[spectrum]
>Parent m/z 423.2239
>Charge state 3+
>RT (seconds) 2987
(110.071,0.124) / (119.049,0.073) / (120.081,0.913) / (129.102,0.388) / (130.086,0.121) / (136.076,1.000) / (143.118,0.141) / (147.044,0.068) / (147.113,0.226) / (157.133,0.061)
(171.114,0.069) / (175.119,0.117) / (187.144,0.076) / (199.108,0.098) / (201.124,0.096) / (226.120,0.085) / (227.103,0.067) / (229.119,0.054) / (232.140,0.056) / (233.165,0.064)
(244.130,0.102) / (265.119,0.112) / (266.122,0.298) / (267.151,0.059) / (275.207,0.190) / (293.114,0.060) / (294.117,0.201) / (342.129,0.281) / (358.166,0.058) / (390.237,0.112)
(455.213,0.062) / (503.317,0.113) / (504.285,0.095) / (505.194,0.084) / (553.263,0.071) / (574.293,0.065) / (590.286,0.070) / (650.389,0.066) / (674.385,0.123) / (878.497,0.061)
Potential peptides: {"YPEDLFIDKK": "99%"}
PTMs: none
Elemental formula: C60H90N12O18
Calculated mass: 1266.6496 Da
Matched intensity: 65%
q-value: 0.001
From protein: Glypican-3 (GPC3, P51654)
Cleavage: one end was not made by the enzyme
Explained peaks:
imm. Y 136.076
imm. F 120.081
y1-18 129.102
int PED 342.129
y1 147.113
y2 275.207
y1-17 130.086
y4 503.317
y3 390.237
int DK 244.130
int PE-28 199.108
int DL-28 201.124
b4 505.194
int PE 227.103
y5 650.389
int PEDL 455.213
y7 878.497
int DL 229.119

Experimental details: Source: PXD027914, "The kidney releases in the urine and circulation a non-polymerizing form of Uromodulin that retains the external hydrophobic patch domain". The sample comes from Homo sapiens. Conditions of this sample: material: urine; method: Orbitrap Exploris 480, FAIMS 3 compensation voltages, 180 min gradient. Enzymatic digestion was performed using trypsin. The fragments were produced by HCD.